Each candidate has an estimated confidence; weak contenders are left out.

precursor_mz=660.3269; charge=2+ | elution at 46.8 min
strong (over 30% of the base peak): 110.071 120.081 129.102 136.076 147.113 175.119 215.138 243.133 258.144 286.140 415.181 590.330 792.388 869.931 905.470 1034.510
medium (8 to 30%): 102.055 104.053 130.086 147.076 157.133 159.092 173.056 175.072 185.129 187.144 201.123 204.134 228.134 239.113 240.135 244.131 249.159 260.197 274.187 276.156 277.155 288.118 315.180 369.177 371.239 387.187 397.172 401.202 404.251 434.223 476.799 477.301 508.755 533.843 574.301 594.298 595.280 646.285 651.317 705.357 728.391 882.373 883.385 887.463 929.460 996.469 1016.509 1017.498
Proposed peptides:
  GDLELSDWKEK (0.99)
Modified residues: none; Molecular formula: C58H90N14O21; Share of listed intensity explained: 59%; Cleavages seen: 9 of 10; Cleavage: one end was not made by the enzyme; Residues the ladder does not order: G1-D2
Fragment matches:
m/z 102.055: Imm-E
m/z 129.102: y1-H2O
m/z 130.086: y1-NH3
m/z 147.113: y1
m/z 159.092: Imm-W
m/z 173.056: b2
m/z 201.123: LS internal
m/z 215.138: LE-CO internal
m/z 243.133: LE internal
m/z 258.144: a3
m/z 276.156: y2
m/z 286.140: b3
m/z 315.180: WK internal
m/z 387.187: a4
m/z 397.172: b4-H2O
m/z 404.251: y3
m/z 415.181: b4
m/z 508.755: y8-H2O(2+)
m/z 574.301: y9(2+)
m/z 590.330: y4
m/z 651.317: parent-H2O(2+)
m/z 705.357: y5
m/z 792.388: y6
m/z 887.463: y7-H2O
m/z 905.470: y7
m/z 1016.509: y8-H2O
m/z 1017.498: y8-NH3
m/z 1034.510: y8

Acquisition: Origin (species): Maribacter sp. MAR_2009_72. The sample: strain: MAR_2009_72 (DSM 29384); material: cells; medium: HaHa_100V with 0.3 g/L casamino acids; treatment: galactose; dose: 2 g/L; time: harvest at OD600 0.25. Peptides were produced with trypsin as the protease. Fragment spectra were generated by HCD and measured on Q Exactive HF.